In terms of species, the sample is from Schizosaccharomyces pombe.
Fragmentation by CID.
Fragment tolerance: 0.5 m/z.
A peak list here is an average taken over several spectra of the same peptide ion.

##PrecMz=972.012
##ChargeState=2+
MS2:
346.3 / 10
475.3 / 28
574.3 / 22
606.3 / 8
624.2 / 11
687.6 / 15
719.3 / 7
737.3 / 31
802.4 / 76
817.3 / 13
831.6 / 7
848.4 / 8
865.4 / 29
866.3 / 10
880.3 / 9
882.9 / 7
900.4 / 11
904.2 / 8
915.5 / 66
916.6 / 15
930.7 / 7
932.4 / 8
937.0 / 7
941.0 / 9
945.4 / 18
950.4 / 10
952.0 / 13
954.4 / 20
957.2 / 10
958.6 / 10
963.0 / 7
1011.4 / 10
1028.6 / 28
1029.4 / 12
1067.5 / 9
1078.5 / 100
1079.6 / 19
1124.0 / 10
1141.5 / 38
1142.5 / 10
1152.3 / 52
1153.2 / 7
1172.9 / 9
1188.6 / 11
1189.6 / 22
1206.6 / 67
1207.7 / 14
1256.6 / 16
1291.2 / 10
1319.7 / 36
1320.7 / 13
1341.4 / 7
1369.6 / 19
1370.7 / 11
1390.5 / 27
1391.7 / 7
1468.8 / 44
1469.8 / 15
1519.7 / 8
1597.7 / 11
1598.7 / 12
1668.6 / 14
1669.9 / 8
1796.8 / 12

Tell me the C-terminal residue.
Lysine (K).

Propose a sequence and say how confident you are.
FYLEALQYIDIVEAGAK [99%]

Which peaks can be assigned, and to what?
y10 = 1078.5, y8 = 802.4, y11 = 1206.6, y9 = 915.5, b12 = 1468.8, b9 = 1141.5, y12 = 1319.7, b6 = 737.3, b7 = 865.4, y5 = 475.3, b8 = 1028.6, y13 = 1390.5, y6 = 574.3, y11-NH3 = 1189.6, b11 = 1369.6, y10 iso1 = 1079.6, b10 = 1256.6, b12 iso1 = 1469.8, y9 iso1 = 916.6, y11 iso1 = 1207.7, b14 = 1668.6, y12 iso1 = 1320.7, y15^2 = 817.3, b8 iso1 = 1029.4, b13 iso1 = 1598.7, b16 = 1796.8, b5 = 624.2, b13 = 1597.7, b11 iso1 = 1370.7, y11-H2O = 1188.6, y4 = 346.3, b9 iso1 = 1142.5, b8-NH3 = 1011.4, b7 iso1 = 866.3, b5-H2O = 606.3, y14 = 1519.7, b7-NH3 = 848.4, b6-H2O = 719.3, y13 iso1 = 1391.7, p-H2O^2 = 963.0

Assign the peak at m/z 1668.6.
m/z 1668.6 is assigned as b14, that is, the first 14 residues (FYLEALQYIDIVEA), charge 1+.